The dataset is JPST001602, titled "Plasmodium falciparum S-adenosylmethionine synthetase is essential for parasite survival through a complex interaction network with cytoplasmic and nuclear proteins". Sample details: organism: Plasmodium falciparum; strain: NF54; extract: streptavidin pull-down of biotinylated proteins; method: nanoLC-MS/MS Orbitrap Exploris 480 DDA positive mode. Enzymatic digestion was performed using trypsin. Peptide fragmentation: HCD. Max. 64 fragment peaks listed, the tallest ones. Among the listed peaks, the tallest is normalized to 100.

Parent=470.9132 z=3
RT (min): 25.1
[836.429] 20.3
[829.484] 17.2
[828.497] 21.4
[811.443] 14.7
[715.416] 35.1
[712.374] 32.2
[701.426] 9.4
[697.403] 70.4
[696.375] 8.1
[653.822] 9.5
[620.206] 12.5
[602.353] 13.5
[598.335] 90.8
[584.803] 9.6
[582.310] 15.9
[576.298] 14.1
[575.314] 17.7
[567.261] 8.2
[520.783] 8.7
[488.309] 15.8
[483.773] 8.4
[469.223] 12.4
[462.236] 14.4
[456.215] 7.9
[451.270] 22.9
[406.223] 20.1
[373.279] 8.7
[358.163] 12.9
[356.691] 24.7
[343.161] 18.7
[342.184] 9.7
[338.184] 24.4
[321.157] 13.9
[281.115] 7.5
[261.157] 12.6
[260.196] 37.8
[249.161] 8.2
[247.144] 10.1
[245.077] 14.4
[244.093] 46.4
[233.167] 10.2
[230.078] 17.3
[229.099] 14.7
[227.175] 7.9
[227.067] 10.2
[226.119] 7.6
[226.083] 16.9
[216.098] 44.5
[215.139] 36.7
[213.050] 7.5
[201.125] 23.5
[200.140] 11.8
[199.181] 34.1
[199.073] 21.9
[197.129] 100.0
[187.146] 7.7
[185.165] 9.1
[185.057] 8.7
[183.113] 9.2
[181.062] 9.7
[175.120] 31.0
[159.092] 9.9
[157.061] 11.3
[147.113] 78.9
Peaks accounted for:
mz,ion
147.113,y1 +K
261.157,y2 +N
462.236,y4 +NS
575.314,y5 +I
712.374,y6 +H
356.691,y6++
811.443,y7 +V
406.223,y7++
584.803,y10++ +EDI
215.139,a2
358.163,int(IED)
Matches:
1. EIEDIVHINSNK - 0.99
Modified residues: none
Theoretical neutral mass: 1409.7151 Da
Mass error: +1.9 ppm
Observed mass: 1409.718 Da